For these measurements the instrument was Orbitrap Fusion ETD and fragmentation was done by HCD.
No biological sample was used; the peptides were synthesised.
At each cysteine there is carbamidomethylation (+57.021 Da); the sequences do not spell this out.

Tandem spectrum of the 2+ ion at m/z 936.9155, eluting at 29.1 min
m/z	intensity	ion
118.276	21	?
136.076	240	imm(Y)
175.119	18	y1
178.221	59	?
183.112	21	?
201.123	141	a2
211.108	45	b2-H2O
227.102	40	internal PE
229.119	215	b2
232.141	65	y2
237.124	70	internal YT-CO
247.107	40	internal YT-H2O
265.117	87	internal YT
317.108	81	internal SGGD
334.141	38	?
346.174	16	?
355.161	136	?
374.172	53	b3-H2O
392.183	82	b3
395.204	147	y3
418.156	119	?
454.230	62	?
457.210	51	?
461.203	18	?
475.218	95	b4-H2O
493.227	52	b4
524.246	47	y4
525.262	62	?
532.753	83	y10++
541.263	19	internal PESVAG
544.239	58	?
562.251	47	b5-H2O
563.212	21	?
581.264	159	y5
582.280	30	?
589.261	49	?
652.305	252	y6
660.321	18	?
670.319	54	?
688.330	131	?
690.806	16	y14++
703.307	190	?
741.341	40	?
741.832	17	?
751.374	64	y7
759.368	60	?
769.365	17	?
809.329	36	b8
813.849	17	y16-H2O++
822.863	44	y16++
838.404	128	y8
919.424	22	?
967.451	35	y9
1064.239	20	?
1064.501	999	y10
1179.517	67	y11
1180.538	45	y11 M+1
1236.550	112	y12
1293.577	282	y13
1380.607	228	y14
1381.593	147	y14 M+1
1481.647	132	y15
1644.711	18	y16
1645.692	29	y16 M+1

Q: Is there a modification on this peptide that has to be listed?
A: None to report.

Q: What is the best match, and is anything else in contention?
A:
1) EVYTSGGDPESVAGEYGR	0.99

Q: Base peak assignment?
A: The annotation at m/z 1064.501 is y10, which stands for the last 10 residues (PESVAGEYGR), charge 1+.

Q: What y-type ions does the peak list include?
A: y1, y2, y3, y4, y5, y6, y7, y8, y9, y10, y11, y12, y13, y14, y15 and y16.